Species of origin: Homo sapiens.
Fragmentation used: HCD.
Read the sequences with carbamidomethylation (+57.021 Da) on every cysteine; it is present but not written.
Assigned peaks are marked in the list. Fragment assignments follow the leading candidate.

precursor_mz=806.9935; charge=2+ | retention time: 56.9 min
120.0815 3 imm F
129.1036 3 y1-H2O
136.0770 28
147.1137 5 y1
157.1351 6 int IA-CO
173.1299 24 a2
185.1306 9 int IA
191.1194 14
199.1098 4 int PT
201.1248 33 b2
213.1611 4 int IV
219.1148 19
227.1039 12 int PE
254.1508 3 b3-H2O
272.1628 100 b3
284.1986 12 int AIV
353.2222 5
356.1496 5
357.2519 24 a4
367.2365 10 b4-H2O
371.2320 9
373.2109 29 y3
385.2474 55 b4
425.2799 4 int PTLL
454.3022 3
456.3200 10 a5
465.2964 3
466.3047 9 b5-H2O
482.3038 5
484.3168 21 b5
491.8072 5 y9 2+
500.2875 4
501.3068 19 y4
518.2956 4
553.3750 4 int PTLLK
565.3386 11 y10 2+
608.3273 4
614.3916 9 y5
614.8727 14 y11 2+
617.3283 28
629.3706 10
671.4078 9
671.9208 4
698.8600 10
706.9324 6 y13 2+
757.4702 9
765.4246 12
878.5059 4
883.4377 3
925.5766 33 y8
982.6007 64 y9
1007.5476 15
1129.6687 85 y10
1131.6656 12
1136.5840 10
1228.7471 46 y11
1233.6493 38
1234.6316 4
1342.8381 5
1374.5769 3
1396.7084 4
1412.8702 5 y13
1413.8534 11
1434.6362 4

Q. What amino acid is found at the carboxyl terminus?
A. K, that is, lysine.

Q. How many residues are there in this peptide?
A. A total of 15 residues.

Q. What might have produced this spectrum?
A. SIAIVFGPTLLKPEK
Confidence: almost certain, 99%

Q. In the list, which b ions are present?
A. b2, b3, b4 and b5.

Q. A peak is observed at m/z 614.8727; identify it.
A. m/z 614.8727 is y11 2+: the last 11 residues (VFGPTLLKPEK), charge 2+.

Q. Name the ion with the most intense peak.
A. At m/z 272.1628 the ion is b3, which denotes the first 3 residues (SIA), charge 1+.